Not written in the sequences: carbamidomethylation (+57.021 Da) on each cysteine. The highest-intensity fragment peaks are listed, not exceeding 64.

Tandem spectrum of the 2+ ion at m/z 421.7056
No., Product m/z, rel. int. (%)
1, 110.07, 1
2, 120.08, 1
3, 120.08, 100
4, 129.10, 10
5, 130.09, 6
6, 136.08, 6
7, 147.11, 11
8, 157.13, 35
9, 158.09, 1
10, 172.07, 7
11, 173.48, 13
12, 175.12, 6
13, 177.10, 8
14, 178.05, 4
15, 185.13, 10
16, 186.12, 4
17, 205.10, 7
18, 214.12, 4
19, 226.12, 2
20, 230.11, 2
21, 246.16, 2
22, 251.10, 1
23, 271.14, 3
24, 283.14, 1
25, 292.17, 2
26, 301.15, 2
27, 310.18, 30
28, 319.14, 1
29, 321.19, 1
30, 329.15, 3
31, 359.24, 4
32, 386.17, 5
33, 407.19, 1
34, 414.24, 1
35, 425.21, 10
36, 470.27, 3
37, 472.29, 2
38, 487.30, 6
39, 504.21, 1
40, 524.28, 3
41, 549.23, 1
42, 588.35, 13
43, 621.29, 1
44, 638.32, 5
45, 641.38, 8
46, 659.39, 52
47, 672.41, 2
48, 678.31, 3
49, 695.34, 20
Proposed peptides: {"FGNVDYK": "99%"}
Calculated monoisotopic mass: 841.3970 Da; Precursor mass error: -0.4 ppm; Bond coverage: 6 of 6; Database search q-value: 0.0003; Taxon: Nitratidesulfovibrio vulgaris; Observed mass: 841.397 Da; Order not fixed by the main ion series: none
Fragment ions: immonium F = 120.08, y2 = 310.18, y6 = 695.34, y1 = 147.11, y1-H2O = 129.10, y3 = 425.21, a2 = 177.10, internal-GN = 172.07, b2 = 205.10, y1-NH3 = 130.09, immonium Y = 136.08, internal-GNVD = 386.17, y5 = 638.32, internal-NV-CO = 186.12, internal-NV = 214.12, internal-NVD = 329.15, y4 = 524.28, internal-GNV = 271.14, y6-NH3 = 678.31, y2-H2O = 292.17, y5-NH3 = 621.29, b3 = 319.14, y3-H2O = 407.19

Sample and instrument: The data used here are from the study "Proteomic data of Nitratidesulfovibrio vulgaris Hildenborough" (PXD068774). Material from Nitratidesulfovibrio vulgaris str. Hildenborough was analysed. Proteolytic enzyme: trypsin. Mass spectrometer Orbitrap Fusion, fragmentation HCD.